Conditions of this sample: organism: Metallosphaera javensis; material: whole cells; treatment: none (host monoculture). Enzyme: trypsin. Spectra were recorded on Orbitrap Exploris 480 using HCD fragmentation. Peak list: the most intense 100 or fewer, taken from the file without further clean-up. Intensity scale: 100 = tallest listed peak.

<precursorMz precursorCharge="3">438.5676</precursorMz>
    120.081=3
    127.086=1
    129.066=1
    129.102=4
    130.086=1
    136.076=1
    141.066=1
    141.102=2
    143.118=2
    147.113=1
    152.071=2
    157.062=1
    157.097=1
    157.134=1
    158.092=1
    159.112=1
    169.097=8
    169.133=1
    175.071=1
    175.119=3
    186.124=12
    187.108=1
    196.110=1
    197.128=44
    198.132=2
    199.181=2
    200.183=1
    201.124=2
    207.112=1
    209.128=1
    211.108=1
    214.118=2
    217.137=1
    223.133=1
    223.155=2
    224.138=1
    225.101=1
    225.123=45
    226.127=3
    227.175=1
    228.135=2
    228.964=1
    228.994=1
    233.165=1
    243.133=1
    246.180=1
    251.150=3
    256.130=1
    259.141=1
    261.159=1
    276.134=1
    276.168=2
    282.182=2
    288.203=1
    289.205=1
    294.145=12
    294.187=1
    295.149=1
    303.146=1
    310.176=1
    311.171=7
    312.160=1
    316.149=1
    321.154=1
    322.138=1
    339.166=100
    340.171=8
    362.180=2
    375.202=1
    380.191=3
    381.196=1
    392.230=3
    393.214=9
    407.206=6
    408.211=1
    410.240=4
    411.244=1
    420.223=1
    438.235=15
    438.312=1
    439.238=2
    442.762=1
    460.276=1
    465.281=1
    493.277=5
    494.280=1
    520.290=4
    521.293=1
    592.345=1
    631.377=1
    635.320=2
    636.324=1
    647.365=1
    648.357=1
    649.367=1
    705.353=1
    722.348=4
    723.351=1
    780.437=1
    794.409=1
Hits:
1. HIELVSDIMTR (probable)
Explained intensity: 12%
Backbone bonds with an ion: 9 of 10
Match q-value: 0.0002
Neutral mass: 1312.681 Da
Residues the ladder does not order: H1-I2
Assignments: 158.092 y1-NH3 | 175.119 y1 | 223.155 a2 | 251.150 b2 | 259.141 y2-NH3 | 276.168 y2 | 362.180 b3-H2O | 380.191 b3 | 381.196 b3 M+1 | 407.206 y3 | 408.211 y3 M+1 | 465.281 a4 | 493.277 b4 | 494.280 b4 M+1 | 520.290 y4 | 521.293 y4 M+1 | 592.345 b5 | 635.320 y5 | 636.324 y5 M+1 | 722.348 y6 | 723.351 y6 M+1 | 794.409 b7